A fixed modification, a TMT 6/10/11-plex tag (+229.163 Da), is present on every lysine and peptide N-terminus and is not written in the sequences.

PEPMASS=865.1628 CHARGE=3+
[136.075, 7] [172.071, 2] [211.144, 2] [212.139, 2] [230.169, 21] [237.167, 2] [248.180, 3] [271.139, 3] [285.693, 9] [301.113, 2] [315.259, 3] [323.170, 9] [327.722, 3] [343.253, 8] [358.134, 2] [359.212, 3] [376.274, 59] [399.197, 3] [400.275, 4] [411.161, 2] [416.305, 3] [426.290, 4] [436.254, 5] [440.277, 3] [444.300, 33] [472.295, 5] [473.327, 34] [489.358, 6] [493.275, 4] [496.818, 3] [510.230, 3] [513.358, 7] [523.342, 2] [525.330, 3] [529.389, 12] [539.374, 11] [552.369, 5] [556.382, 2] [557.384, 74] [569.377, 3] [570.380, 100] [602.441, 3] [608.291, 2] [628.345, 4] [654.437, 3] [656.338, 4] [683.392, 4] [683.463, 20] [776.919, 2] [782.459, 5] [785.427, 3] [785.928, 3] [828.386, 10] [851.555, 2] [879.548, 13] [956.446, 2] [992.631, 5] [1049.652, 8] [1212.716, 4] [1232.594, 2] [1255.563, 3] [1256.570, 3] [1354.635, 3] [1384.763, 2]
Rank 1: LTIPPQLGYGDQGAGNVIPPK (99%)
PTMs: only the fixed ones; Elemental formula: C113[13C]8H195N27[15N]2O33; Calculated mass: 2592.4681 Da; Precursor mass error: -0.6 ppm; Cleavages seen: 13 of 20; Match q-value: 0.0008; Precursor neutral mass: 2592.467 Da; Residues whose order the peaks leave open: P5-Q6, G10-D11, Q12-V17
Fragment assignments:
m/z 570.380: y3
m/z 557.384: b3
m/z 376.274: y1
m/z 473.327: y2
m/z 444.300: b2
m/z 230.169: intact tag
m/z 683.463: y4
m/z 879.548: b6
m/z 529.389: a3
m/z 539.374: b3-H2O
m/z 285.693: y3(2+)
m/z 323.170: int PPQ
m/z 343.253: b1
m/z 1049.652: b8
m/z 136.075: immonium Y
m/z 992.631: b7
m/z 552.369: y3-H2O
m/z 436.254: int IPPQ
m/z 426.290: b2-H2O
m/z 493.275: int PPQLG
m/z 1212.716: b9
m/z 656.338: int PPQLGY
m/z 654.437: b4
m/z 440.277: y6-NH3(2+)
m/z 271.139: int GNV
m/z 315.259: a1
m/z 416.305: a2
m/z 1384.763: b11
m/z 237.167: y2(2+)
m/z 851.555: a6
m/z 172.071: int GN
m/z 301.113: int GDQ
m/z 358.134: int GDQG
m/z 211.144: int IP

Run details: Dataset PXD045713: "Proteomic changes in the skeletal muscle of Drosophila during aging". Derived from Drosophila melanogaster. The study asks how the skeletal muscle proteome of Drosophila changes with age, as part of work on the ubiquitin-conjugating enzyme UBE2D/eff in proteostasis. Thoraces from young (1-week) and old (8-week) male w1118 flies (5 biological replicates each) were TMT-labelled, pooled and fractionated, so every run holds all samples. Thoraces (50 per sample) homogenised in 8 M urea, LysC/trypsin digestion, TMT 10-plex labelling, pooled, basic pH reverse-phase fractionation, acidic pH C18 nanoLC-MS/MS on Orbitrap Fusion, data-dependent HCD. Conditions of this sample: run type: fraction series; strain: w1118; material: thorax (skeletal muscle), male; mixed conditions: age 1 week and 8 weeks; fraction: 4. The protease used was trypsin. How were the spectra acquired? On Orbitrap Fusion, using HCD.